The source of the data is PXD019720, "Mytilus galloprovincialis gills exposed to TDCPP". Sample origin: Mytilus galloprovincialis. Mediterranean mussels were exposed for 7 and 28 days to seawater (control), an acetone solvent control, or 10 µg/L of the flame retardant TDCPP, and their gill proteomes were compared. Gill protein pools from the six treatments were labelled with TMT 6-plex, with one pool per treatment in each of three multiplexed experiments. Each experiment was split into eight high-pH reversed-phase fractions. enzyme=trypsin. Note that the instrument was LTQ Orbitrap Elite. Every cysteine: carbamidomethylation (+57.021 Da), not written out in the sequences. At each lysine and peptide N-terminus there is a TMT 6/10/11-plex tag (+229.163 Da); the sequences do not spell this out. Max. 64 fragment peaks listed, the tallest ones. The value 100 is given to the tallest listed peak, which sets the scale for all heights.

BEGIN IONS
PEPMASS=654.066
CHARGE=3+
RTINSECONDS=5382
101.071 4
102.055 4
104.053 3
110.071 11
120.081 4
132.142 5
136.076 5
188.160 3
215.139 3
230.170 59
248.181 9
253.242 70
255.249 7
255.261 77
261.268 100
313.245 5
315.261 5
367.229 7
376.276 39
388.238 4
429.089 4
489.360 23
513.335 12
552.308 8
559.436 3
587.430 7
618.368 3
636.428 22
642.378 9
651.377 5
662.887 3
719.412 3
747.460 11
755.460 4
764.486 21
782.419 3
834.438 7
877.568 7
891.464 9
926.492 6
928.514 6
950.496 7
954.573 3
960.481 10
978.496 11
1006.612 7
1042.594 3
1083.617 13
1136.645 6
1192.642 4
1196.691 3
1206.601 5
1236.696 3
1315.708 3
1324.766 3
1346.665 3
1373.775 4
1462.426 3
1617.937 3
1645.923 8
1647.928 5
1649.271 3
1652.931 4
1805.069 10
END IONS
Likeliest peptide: KHTEEIQFLK
Conf.: 99%
Mods: only the fixed ones
Monoisotopic mass: 1959.1762 Da
Bond coverage: 8 of 9
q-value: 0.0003
Precursor neutral mass: 1959.176 Da
Annotated peaks:
  376.276 y1
  489.360 y2
  636.428 y3
  764.486 y4
  877.568 y5
  1006.612 y6
  1236.696 y8
  1373.775 y9
  587.430 b1
  954.573 b4
  1083.617 b5
  1196.691 b6
  1324.766 b7
  662.887 b7^2
  747.460 y4-NH3
  559.436 a1
  101.071 imm(Q)
  102.055 imm(E)
  110.071 imm(H)
  120.081 imm(F)
  230.170 whole tag